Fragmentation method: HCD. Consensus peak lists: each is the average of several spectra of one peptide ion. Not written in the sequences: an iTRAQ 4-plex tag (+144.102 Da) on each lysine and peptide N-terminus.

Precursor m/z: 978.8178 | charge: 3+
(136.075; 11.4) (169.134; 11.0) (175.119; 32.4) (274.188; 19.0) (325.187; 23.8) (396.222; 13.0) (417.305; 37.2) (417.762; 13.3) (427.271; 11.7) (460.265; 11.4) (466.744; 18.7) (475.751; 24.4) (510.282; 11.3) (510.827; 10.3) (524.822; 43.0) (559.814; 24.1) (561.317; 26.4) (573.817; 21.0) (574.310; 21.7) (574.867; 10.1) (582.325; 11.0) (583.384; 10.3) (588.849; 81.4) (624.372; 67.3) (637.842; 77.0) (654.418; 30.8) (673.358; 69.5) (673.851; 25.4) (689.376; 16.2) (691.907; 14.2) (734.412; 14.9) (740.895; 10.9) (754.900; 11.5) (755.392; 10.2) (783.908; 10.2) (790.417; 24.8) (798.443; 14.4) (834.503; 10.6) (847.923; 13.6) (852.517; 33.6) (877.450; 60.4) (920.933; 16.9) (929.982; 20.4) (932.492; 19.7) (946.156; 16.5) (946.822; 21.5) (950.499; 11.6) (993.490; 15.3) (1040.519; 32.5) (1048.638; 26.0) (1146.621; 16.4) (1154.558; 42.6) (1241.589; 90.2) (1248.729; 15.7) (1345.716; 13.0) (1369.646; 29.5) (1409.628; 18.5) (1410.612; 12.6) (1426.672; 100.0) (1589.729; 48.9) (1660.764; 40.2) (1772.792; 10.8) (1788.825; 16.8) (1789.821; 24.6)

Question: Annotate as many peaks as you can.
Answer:
136.075  Y immonium
175.119  y1
274.188  y2
325.187  internal PVQ
396.222  internal PVQA
417.305  b1
460.265  y3
466.744  b6-H2O(2+)
475.751  b6(2+)
524.822  b8-H3PO4(2+)
561.317  y4
573.817  b8(2+)
574.310  b8(2+) 13C
583.384  b3-H3PO4
588.849  b9-H3PO4(2+)
624.372  b10-H3PO4(2+)
637.842  b9(2+)
654.418  b4-H3PO4
673.358  b10(2+)
673.851  b10(2+) 13C
689.376  y5
754.900  b11(2+)
755.392  b11(2+) 13C
790.417  y6
798.443  b13-H3PO4(2+)
852.517  b6-H3PO4
877.450  y7
932.492  b6-H2O
946.156  precursor-H3PO4(3+)
950.499  b6
1040.519  y8
1048.638  b8-H3PO4
1146.621  b8
1154.558  y9
1241.589  y10
1345.716  b10
1369.646  y11
1409.628  y12-NH3
1410.612  y12-NH3 13C
1426.672  y12
1589.729  y13
1660.764  y14
1788.825  y15
1789.821  y15 13C

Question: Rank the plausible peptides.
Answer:
* KPS[Phospho]APTPVQAYGQSNYSTQTWVR 90%
* KPSAPT[Phospho]PVQAYGQSNYSTQTWVR 5%
Same sequence; the site is what is uncertain.

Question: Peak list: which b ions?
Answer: b1, b6, b8, b9, b10 and b11.

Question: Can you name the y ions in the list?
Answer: y1, y2, y3, y4, y5, y6, y7, y8, y9, y10, y11, y12, y13, y14 and y15.